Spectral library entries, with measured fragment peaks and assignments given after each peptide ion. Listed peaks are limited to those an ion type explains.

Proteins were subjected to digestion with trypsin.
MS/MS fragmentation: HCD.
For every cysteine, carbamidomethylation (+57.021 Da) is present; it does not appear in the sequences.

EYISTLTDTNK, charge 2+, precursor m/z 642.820
136.08	100	imm Y
147.11	52	y1
261.16	18	y2
265.12	71	a2
293.12	45	b2
477.23	19	y4
578.28	28	y5
691.36	22	y6
879.44	69	y8
Match confidence: confident, 99%